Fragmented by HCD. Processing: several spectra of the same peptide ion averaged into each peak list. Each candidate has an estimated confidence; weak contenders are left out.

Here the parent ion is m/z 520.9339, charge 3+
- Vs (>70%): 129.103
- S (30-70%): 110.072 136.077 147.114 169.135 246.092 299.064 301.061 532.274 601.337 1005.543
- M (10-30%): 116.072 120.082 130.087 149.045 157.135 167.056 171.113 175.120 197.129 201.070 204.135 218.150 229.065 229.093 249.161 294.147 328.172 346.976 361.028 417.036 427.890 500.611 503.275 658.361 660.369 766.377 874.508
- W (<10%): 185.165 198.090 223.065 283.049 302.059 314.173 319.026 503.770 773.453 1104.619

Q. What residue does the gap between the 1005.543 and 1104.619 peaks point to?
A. The gap comes to 99.076. The residue that fits is valine (V), residue mass 99.068.

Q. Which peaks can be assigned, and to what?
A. y1 = 147.114; y2 = 218.150; y5 = 532.274; y6 = 660.369; y7 = 773.453; y8 = 874.508; y9 = 1005.543; y9²⁺ = 503.275; y10 = 1104.619; y11²⁺ = 601.337; y12²⁺ = 658.361; b2 = 246.092; y1-H2O = 129.103; y1-NH3 = 130.087; b2-NH3 = 229.065; internal PVM = 328.172; y9²⁺ 13C = 503.770

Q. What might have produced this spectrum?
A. MNNPVMTIKGEQAK
Posterior probability: 99%
Other candidates: none in contention

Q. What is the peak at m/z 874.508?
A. You are looking at y8 at m/z 874.508, which corresponds to the last 8 residues (TIKGEQAK), charge 1+.

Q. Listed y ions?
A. y1, y2, y5, y6, y7, y8, y9, y10, y11 and y12.

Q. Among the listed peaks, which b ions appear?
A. b2.